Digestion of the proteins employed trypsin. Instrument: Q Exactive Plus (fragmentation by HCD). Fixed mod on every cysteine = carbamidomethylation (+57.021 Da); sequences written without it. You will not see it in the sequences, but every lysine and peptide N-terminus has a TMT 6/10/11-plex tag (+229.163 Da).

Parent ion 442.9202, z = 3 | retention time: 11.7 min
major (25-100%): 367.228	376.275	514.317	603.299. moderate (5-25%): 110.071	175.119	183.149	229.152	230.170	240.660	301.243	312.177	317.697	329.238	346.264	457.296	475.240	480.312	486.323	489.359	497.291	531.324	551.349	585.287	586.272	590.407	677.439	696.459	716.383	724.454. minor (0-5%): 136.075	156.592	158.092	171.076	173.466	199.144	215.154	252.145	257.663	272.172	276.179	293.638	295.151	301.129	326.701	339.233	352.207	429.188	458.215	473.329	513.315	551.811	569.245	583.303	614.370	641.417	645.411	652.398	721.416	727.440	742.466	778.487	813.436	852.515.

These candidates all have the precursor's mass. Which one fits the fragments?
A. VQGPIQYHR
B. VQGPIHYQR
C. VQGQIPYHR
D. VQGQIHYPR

Option A: VQGPIQYHR.

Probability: 99%
Peaks accounted for:
immonium H: 110.071
immonium Y: 136.075
y(2)++: 156.592
y(1)-NH3: 158.092
y(1): 175.119
intact tag: 230.170
y(4)-NH3++: 293.638
y(2)-NH3: 295.151
int YH: 301.129
a(1): 301.243
y(2): 312.177
b(1): 329.238
int QYH: 429.188
b(2): 457.296
y(3)-NH3: 458.215
y(3): 475.240
a(3): 486.323
b(3)-NH3: 497.291
b(3): 514.317
y(4)-H2O: 585.287
y(4)-NH3: 586.272
y(4): 603.299
a(5): 696.459
y(5): 716.383
b(5): 724.454
y(6): 813.436
b(6): 852.515
Probably co-isolated: HLATSTIK, 3+, precursor 443.61. Ions: y(1) 376.275, b(2) 480.312, y(2) 489.359, b(3) 551.349, y(3) 590.407, b(4) 652.398, y(4) 677.439, y(5) 778.487